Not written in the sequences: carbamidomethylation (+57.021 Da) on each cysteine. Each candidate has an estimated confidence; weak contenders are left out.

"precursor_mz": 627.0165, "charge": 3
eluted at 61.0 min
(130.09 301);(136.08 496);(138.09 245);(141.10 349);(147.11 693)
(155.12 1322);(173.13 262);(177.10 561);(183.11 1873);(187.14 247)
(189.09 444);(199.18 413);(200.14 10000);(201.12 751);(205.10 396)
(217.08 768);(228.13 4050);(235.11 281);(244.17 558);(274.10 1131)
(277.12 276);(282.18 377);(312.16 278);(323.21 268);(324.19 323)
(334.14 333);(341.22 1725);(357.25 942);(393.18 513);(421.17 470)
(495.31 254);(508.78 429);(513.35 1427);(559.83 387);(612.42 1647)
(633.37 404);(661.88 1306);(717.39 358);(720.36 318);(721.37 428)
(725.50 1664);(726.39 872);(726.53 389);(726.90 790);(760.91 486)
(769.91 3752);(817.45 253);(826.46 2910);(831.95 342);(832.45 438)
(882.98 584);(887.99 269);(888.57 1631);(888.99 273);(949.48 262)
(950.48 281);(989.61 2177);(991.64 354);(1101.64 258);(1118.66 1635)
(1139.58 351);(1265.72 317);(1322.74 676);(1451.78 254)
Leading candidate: NLISEGFETYIVRPIK
Assignment confidence: very strong
PTMs: none
Molecular formula: C87H139N21O25
Error: +1.4 ppm
Share of listed intensity explained: 81%
Cleavages seen: 13 of 15
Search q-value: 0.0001
Order not shown by the fragments: N1-L2, P14-I15
Peak annotations: 147.11 = y1 | 357.25 = y3 | 513.35 = y4 | 612.42 = y5 | 725.50 = y6 | 888.57 = y7 | 989.61 = y8 | 495.31 = y8(2+) | 1118.66 = y9 | 559.83 = y9(2+) | 1265.72 = y10 | 633.37 = y10(2+) | 1322.74 = y11 | 661.88 = y11(2+) | 1451.78 = y12 | 769.91 = y13(2+) | 826.46 = y14(2+) | 228.13 = b2 | 341.22 = b3 | 130.09 = y1-17 | 717.39 = y12-18(2+) | 760.91 = y13-18(2+) | 817.45 = y14-18(2+) | 323.21 = b3-18 | 324.19 = b3-17 | 200.14 = a2 | 173.13 = internal IS-28 | 177.10 = internal GF-28 | 183.11 = internal IS-18 | 189.09 = internal SE-28 | 201.12 = internal IS | 205.10 = internal GF | 217.08 = internal SE | 274.10 = internal SEG | 277.12 = internal FE | 334.14 = internal EGF | 421.17 = internal SEGF | 136.08 = imm Y

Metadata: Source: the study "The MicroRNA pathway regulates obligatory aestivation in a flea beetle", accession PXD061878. Sample species: Psylliodes chrysocephalus. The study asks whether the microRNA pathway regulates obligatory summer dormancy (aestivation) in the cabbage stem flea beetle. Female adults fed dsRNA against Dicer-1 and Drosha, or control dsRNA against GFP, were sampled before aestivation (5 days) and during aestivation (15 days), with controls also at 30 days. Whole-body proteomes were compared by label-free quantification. Recorded for this sample: material: whole body, adult females (pool of 4). The proteins had been digested by trypsin. Run on Q Exactive, fragmented with HCD.